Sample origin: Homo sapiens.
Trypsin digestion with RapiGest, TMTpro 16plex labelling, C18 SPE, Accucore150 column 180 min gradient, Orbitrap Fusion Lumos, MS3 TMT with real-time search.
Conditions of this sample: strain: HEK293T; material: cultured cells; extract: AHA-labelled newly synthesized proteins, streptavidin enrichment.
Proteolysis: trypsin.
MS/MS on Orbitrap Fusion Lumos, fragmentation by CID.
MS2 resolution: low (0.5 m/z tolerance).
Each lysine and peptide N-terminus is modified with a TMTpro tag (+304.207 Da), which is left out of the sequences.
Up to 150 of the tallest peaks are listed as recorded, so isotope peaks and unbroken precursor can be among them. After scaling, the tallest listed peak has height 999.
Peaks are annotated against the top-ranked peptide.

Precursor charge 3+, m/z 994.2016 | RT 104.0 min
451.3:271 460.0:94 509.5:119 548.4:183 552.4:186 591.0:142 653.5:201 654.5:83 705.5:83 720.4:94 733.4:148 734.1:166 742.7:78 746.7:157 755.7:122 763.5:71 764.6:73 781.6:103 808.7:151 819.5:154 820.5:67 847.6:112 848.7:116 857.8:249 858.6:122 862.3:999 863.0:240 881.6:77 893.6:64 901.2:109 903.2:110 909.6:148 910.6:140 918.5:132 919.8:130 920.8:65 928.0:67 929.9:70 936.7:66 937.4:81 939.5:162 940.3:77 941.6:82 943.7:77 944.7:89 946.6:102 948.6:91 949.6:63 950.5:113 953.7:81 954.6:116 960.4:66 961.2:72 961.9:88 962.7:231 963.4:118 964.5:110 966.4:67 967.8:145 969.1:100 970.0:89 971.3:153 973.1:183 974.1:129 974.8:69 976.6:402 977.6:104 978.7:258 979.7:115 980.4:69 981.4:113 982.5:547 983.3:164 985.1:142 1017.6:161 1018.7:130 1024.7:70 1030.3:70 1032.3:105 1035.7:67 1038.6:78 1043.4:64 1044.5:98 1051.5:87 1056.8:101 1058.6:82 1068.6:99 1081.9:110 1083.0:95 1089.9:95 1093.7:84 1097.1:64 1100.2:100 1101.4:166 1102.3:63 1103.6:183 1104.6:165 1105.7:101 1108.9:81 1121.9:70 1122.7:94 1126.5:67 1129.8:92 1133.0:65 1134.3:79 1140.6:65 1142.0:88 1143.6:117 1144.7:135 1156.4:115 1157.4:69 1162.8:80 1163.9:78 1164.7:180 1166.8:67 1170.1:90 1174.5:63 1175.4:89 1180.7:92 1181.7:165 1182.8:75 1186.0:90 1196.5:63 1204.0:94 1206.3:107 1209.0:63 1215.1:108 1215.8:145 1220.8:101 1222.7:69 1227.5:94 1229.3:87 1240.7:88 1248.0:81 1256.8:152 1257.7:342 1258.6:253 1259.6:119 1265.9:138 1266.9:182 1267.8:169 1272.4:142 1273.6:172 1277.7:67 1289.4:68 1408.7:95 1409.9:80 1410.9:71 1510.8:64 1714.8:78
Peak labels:
451.3,y1 +K
552.4,y2 +T
653.5,y3 +T
781.6,y4 +Q
909.6,y5 +Q
1056.8,y6 +F
1143.6,y7 +S
901.2,y13++
982.5,y14++ +Y
1032.3,y15++ +V
1081.9,y16++ +V
1166.8,y18++ +AV
720.4,b5
819.5,b6 +V
918.5,b7 +V
1017.6,b8 +V
1180.7,b9 +Y
1408.7,b11 +DI
755.7,b12++ +T
862.3,b14++ +NV
1164.7,b19++
1215.1,b20++ +T
1265.9,b21++ +T
763.5,y4-H2O
764.6,y4-NH3
1038.6,y6-H2O
1240.7,y8-H2O
1277.7,b10-H2O
654.5,y3 M+1
820.5,b6 M+1
1018.7,b8 M+1
Possible peptides:
#1 DSAAAVVVYDITNVN(deam)SFQQTTK | 40%
#2 DSAAAVVVYDITN(deam)VNSFQQTTK | 35%
#3 DSAAAVVVYDITNVNSFQQTTK as its M+1 isotope | 10%
#4 something unlisted | 15%